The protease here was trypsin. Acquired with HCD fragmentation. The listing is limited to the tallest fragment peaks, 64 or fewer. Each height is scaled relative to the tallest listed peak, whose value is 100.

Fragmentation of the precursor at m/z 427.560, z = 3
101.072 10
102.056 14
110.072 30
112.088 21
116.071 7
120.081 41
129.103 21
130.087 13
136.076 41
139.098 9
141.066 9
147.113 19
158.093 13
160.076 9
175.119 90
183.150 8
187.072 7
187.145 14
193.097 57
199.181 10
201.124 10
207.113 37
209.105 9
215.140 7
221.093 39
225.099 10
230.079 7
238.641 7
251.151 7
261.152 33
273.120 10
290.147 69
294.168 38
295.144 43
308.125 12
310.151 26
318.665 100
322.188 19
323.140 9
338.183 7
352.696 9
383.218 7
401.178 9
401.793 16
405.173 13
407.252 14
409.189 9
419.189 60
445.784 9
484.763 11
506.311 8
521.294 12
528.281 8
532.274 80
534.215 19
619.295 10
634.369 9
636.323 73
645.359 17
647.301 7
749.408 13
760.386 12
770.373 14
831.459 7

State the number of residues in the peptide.
Peptide length = 10 residues.

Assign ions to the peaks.
318.665 is b5 2+, 175.119 is y1, 532.274 is y4, 636.323 is b5, 290.147 is y2, 419.189 is y3, 294.168 is b2, 261.152 is b4 2+, 110.072 is imm(H), 310.151 is b5-NH3 2+, 112.088 is imm(R-NH3), 645.359 is y5, 407.252 is b3, 102.056 is imm(E), 158.093 is y1-NH3, 749.408 is b6, 521.294 is b4, 760.386 is y6, 619.295 is b5-NH3, 273.120 is y2-NH3, 401.178 is y3-H2O, 251.151 is int(HL), 230.079 is int(ND)

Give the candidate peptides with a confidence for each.
RHLNDLLEDR
Match probability: 0.99